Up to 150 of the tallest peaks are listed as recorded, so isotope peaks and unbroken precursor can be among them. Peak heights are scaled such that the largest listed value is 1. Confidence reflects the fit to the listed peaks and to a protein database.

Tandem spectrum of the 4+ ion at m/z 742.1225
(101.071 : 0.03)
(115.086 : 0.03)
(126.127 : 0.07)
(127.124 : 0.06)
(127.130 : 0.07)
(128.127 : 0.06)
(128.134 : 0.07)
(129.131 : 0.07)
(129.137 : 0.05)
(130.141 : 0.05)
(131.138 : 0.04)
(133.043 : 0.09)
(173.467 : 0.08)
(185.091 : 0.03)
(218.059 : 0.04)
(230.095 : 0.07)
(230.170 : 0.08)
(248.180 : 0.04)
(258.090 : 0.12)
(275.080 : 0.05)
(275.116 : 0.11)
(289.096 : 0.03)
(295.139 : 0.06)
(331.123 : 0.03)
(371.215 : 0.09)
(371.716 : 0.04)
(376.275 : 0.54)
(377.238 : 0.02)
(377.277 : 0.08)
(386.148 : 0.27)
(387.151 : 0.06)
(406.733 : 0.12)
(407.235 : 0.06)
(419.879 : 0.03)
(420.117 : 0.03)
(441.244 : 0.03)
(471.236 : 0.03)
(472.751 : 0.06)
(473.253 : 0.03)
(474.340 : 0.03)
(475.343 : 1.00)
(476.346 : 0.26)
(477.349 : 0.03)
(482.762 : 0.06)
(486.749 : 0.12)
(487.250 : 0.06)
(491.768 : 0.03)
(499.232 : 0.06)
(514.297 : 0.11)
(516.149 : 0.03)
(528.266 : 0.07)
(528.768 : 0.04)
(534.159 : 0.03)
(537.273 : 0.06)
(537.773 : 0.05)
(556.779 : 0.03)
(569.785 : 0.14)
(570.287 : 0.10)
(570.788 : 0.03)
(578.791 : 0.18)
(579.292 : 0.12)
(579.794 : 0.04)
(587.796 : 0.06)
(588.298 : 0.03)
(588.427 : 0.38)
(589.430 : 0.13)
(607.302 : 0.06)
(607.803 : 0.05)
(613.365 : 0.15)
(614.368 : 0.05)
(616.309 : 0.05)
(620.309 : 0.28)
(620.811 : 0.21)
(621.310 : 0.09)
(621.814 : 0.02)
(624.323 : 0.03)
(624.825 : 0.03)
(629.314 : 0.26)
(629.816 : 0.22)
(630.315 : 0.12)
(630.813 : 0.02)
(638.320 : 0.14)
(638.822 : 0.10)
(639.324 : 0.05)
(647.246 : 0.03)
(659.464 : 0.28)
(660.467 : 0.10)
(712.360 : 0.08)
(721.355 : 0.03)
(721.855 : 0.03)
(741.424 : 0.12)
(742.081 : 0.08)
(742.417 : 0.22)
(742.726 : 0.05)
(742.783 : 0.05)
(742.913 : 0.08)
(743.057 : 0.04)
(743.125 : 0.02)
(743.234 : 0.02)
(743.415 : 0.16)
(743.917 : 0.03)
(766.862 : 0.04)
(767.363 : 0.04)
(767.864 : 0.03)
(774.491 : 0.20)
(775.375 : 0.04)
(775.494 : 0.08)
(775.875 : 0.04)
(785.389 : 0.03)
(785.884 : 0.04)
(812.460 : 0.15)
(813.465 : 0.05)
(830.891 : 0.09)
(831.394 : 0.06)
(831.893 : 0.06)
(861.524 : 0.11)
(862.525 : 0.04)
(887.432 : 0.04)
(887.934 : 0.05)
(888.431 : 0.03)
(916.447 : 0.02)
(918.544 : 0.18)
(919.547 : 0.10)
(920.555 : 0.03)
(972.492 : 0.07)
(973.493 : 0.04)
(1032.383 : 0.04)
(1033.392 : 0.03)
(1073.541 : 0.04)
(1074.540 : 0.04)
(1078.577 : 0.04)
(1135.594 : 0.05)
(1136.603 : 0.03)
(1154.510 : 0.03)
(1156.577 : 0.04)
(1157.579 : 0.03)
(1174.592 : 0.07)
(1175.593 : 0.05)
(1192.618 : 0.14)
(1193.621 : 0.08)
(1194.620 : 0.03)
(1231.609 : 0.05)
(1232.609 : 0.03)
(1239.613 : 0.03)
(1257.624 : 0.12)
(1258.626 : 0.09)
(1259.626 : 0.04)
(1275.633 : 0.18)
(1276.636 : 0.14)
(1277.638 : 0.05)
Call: [TMT6plex]-FHVQAC[Carbamidomethyl]TTTPC[Carbamidomethyl]QLGGC[Carbamidomethyl]GSDAIVK[TMT6plex]
Confidence in the match: near certain, 99%
Modifications: a TMT 6/10/11-plex tag on the N-terminus, carbamidomethylation on C6, carbamidomethylation on C11, carbamidomethylation on C16 and a TMT 6/10/11-plex tag on K23; Calculated mass: 2964.4662 Da; Error: -1.8 ppm; Explained intensity: 75%; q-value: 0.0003; Measured neutral mass: 2964.461 Da
Identified fragments:
* 101.071 = Imm-Q
* 126.127 = reporter ion
* 127.124 = reporter ion
* 127.130 = reporter ion
* 128.127 = reporter ion
* 128.134 = reporter ion
* 129.131 = reporter ion
* 129.137 = reporter ion
* 130.141 = reporter ion
* 131.138 = reporter ion
* 133.043 = Imm-C(cam)
* 218.059 = int. GC[Carbamidomethyl]
* 230.095 = int. PC[Carbamidomethyl]-CO
* 230.170 = intact tag
* 258.090 = int. PC[Carbamidomethyl]
* 275.080 = int. GGC[Carbamidomethyl]
* 289.096 = int. C[Carbamidomethyl]Q
* 331.123 = int. GSDA
* 371.215 = b4++
* 371.716 = b4++ 13C
* 376.275 = y1
* 377.238 = b1
* 377.277 = y1 13C
* 386.148 = int. PC[Carbamidomethyl]Q
* 387.151 = int. PC[Carbamidomethyl]Q 13C
* 406.733 = b5++
* 407.235 = b5++ 13C
* 420.117 = int. C[Carbamidomethyl]GSD
* 475.343 = y2
* 476.346 = y2 13C
* 477.349 = y2 13C2
* 486.749 = b6++
* 487.250 = b6++ 13C
* 499.232 = int. PC[Carbamidomethyl]QL
* 514.297 = b2
* 528.266 = b7-H2O++
* 528.768 = b7-H2O++ 13C
* 537.273 = b7++
* 537.773 = b7++ 13C
* 578.791 = b8-H2O++
* 579.292 = b8-H2O++ 13C
* 579.794 = b8-H2O++ 13C2
* 587.796 = b8++
* 588.298 = b8++ 13C
* 588.427 = y3
* 589.430 = y3 13C
* 613.365 = b3
* 614.368 = b3 13C
* 629.314 = b9-H2O++
* 629.816 = b9-H2O++ 13C
* 630.315 = b9-H2O++ 13C2
* 630.813 = b9-H2O++ 13C3
* 638.320 = b9++
* 638.822 = b9++ 13C
* 639.324 = b9++ 13C2
* 659.464 = y4
* 660.467 = y4 13C
* 766.862 = b11++
* 767.363 = b11++ 13C
* 767.864 = b11++ 13C2
* 774.491 = y5
* 775.494 = y5 13C
* 812.460 = b5
* 813.465 = b5 13C
* 830.891 = b12++
* 831.394 = b12++ 13C
* 831.893 = b12++ 13C2
* 861.524 = y6
* 862.525 = y6 13C
* 887.432 = b13++
* 887.934 = y15-NH3++
* 888.431 = y15-NH3++ 13C
* 918.544 = y7
* 919.547 = y7 13C
* 920.555 = y7 13C2
* 972.492 = b6
* 973.493 = b6 13C
* 1073.541 = b7
* 1074.540 = b7 13C
* 1078.577 = y8
* 1135.594 = y9
* 1136.603 = y9 13C
* 1156.577 = b8-H2O
* 1157.579 = b8-H2O 13C
* 1174.592 = b8
* 1175.593 = b8 13C
* 1192.618 = y10
* 1193.621 = y10 13C
* 1194.620 = y10 13C2
* 1257.624 = b9-H2O
* 1258.626 = b9-H2O 13C
* 1259.626 = b9-H2O 13C2
* 1275.633 = b9
* 1276.636 = b9 13C
* 1277.638 = b9 13C2

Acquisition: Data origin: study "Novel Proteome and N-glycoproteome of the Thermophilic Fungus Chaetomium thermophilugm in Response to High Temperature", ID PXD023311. The sample originates from Thermochaetoides thermophila. Sample details: strain: CGMCC 3.17990; material: mycelium; medium: CCM medium; time: 3 days growth; temperature: 30, 50 and 55 °C mixed in one TMT set; fraction: 12. Digestion was done with trypsin. Precursors were fragmented using HCD; instrument: Q Exactive Plus.